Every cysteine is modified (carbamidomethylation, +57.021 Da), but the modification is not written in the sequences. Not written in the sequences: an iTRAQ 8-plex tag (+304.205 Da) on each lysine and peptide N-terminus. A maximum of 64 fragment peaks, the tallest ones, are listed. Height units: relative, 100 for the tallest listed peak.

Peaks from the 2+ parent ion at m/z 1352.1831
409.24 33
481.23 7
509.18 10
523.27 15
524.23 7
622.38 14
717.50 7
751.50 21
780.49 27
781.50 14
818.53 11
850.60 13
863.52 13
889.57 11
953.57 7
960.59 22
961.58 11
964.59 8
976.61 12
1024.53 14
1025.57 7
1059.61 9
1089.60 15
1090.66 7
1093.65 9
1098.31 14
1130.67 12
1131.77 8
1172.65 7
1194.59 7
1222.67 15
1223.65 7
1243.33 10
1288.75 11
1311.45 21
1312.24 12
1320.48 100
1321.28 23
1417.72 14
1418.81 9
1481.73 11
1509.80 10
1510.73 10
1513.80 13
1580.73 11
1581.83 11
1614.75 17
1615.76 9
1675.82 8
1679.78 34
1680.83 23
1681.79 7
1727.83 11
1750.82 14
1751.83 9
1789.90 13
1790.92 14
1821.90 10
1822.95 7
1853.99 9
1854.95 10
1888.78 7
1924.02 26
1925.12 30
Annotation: y9 = 953.57 | y10 = 1024.53 | y15 = 1481.73 | y18 = 1853.99 | b2 = 523.27 | b3 = 622.38 | b4 = 751.50 | b5 = 850.60 | b6 = 964.59 | b7 = 1093.65 | b8 = 1222.67 | b11 = 1509.80 | b12 = 1580.73 | b13 = 1679.78 | b14 = 1750.82 | b15 = 1821.90 | y10 isotope = 1025.57 | b8 isotope = 1223.65 | b11 isotope = 1510.73 | b12 isotope = 1581.83 | b13 isotope = 1680.83 | b14 isotope = 1751.83 | b15 isotope = 1822.95 | y18 isotope = 1854.95
Top candidate: AFVEVNEEGTEAVAATGSTITM[Oxidation]R (fairly confident, 90%)
Formula: C107[13C]7H187N30[15N]O42S; Calculated mass: 2702.3376 Da; Error: +5.2 ppm; Cleavages seen: 12 of 22; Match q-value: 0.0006; Measured neutral mass: 2702.352 Da

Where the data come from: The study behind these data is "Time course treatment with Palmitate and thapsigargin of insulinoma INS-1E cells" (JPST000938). Origin (species): Rattus rattus. Proteolysis: trypsin. Instrument: LTQ Orbitrap Velos (fragmentation by CID). Expect fragment mass errors of up to 0.5 m/z.